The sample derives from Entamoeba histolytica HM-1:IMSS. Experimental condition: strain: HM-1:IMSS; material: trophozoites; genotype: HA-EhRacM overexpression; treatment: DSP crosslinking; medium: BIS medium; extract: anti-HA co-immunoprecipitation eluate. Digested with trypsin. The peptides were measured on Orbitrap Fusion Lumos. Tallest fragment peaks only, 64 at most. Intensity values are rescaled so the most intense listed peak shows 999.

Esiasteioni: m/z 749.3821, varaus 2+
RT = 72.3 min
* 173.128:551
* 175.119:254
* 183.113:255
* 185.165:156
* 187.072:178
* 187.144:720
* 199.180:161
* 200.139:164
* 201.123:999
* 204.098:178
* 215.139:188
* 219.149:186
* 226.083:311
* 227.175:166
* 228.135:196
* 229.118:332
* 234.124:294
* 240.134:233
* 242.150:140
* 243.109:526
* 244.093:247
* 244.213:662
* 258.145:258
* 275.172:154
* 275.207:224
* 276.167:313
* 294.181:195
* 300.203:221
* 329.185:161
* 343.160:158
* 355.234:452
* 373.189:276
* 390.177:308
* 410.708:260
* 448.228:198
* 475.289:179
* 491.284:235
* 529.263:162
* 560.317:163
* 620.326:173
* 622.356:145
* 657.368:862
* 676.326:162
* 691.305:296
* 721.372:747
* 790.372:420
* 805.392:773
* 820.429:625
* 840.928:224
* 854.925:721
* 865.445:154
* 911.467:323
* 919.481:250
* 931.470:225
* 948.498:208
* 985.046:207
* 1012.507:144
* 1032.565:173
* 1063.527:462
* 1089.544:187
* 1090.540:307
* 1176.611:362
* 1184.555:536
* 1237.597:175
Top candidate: LSIGDFNEFTVQK [99%]
Mods: none; Precursor error: -1.0 ppm; Share of listed intensity explained: 17%; Protein match: Uncharacterized protein (EHI_085060, C4M1L6); Position in protein: 131-143; Species: Entamoeba histolytica; Precursor neutral mass: 1496.750 Da; Stretches of unproven order: L1-S2, G4-D5, N7-E8, T10-V11, Q12-K13
Peaks accounted for:
b2	201.123
a2	173.128
y10	1184.555
y2-NH3	258.145
b2-H2O	183.113
y4	475.289
y7	865.445
y2	275.172
y5	622.356
y8	1012.507
Likely interfering peptide: DLYGNIVLSGGTSM[Oxidation]YPGINTR, 3+, precursor 748.70. Ions: y1 175.119, b2 229.118, y2 276.167, y5 560.317, y6 657.368, b6 676.326, y7 820.429